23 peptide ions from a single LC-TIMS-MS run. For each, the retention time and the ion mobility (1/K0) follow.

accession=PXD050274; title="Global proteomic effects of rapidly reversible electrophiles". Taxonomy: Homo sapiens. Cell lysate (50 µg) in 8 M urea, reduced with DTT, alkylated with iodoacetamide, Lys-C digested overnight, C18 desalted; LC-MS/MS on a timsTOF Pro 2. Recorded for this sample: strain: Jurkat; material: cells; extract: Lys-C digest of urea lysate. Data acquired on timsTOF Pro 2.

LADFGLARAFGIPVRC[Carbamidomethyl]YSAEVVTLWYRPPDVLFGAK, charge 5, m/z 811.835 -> 1/K0 1.037, RT 51.7 min
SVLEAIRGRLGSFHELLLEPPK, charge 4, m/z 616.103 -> 1/K0 0.904, RT 42.5 min
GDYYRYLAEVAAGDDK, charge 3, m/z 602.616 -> 1/K0 0.820, RT 35.7 min
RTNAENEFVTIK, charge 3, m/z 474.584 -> 1/K0 0.758, RT 25.1 min
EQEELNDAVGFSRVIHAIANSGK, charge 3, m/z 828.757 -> 1/K0 0.961, RT 40.6 min
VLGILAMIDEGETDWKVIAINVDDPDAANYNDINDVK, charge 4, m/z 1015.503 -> 1/K0 1.154, RT 56.5 min
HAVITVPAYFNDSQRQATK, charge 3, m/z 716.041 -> 1/K0 0.980, RT 29.2 min
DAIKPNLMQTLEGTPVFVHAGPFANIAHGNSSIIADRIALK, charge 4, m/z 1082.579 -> 1/K0 1.225, RT 44.6 min
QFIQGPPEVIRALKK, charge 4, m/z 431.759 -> 1/K0 0.723, RT 32.1 min
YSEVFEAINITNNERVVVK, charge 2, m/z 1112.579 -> 1/K0 1.267, RT 37.1 min
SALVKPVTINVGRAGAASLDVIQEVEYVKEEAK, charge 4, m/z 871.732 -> 1/K0 1.092, RT 41.3 min
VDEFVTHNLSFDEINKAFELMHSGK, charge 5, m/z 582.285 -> 1/K0 0.848, RT 43.1 min
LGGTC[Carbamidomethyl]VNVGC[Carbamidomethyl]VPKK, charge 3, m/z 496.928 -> 1/K0 0.767, RT 22.6 min
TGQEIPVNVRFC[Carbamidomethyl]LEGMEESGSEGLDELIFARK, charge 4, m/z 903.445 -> 1/K0 1.044, RT 46.9 min
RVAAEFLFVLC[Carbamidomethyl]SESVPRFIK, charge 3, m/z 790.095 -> 1/K0 1.045, RT 44.9 min
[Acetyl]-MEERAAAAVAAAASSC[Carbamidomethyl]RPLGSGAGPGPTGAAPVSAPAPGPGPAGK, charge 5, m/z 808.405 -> 1/K0 1.068, RT 39.1 min
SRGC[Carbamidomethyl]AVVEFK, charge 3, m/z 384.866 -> 1/K0 0.713, RT 21.9 min
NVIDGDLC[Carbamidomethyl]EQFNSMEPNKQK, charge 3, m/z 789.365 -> 1/K0 0.903, RT 33.3 min
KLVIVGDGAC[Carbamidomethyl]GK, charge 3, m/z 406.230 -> 1/K0 0.714, RT 22.7 min
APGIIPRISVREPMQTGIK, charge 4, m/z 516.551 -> 1/K0 0.846, RT 32.1 min
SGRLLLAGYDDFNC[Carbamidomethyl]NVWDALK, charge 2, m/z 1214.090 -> 1/K0 1.269, RT 44.2 min
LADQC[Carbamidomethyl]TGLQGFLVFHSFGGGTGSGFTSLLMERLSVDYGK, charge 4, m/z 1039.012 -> 1/K0 1.173, RT 51.4 min
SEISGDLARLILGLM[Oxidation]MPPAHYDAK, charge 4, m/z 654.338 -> 1/K0 0.865, RT 48.1 min